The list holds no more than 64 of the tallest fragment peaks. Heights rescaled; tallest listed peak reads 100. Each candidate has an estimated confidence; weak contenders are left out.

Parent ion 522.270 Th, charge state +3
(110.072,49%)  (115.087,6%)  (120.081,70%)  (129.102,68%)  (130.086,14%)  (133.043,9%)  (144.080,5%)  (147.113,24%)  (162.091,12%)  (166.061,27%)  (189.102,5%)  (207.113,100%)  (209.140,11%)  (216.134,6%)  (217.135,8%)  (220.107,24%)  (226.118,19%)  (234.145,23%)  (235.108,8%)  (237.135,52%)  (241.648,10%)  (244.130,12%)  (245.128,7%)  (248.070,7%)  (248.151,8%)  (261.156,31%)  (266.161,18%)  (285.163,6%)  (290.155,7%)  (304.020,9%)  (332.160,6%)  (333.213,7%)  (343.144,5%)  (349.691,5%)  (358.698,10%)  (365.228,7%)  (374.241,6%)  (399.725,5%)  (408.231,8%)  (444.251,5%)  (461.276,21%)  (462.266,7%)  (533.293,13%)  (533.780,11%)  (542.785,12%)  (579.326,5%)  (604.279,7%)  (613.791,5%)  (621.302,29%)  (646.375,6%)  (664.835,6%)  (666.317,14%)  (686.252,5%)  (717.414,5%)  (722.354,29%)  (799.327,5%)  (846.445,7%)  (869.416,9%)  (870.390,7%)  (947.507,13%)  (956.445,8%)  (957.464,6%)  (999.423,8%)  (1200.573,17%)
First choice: VHKPFSFTC[+57.0215]SLNK
Posterior probability: 99%
Modified residues: carbamidomethylation on C9
Monoisotopic mass: 1563.7868 Da
Explained intensity: 54%
Bond coverage: 10 of 12
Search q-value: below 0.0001
Protein match: Secreted protein (hcp, A0AAI8MNA1)
Position in protein: 64-76
Taxon: Helicobacter cinaedi
Neutral mass: 1563.788 Da
Fragment assignments: imm. H = 110.072; imm. F = 120.081; y1-H2O+ = 129.102; y1-NH3+ = 130.086; imm. C(cam) = 133.043; y1+ = 147.113; a2+ = 209.140; int(PF-CO) = 217.135; b2+ = 237.135; y2-NH3+ = 244.130; int(PF) = 245.128; int(C[+57.0215]S) = 248.070; y2+ = 261.156; int(HK) = 266.161; int(PFS) = 332.160; b3+ = 365.228; y3+ = 374.241; y4-NH3+ = 444.251; y4+ = 461.276; y5-NH3+ = 604.279; y5+ = 621.302; y11++ = 664.835; y6+ = 722.354; y7+ = 869.416; y8+ = 956.445; y10+ = 1200.573
Apparently also in the isolation window: SFSC[+57.0215]HTEALAEVSK/3 at m/z 522.58, with y2+ = 234.145; b2+ = 235.108; y3+ = 333.213; y5+ = 533.293; y6+ = 646.375; y7+ = 717.414; y9+ = 947.507

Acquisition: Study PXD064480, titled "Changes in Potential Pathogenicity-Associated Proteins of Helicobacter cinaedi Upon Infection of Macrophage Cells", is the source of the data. The sample comes from Helicobacter cinaedi CCUG 18818 = ATCC BAA-847. Conditions of this sample: strain: ATCC BAA-847. Enzyme used for proteolysis: trypsin. Data acquired on Q Exactive HF.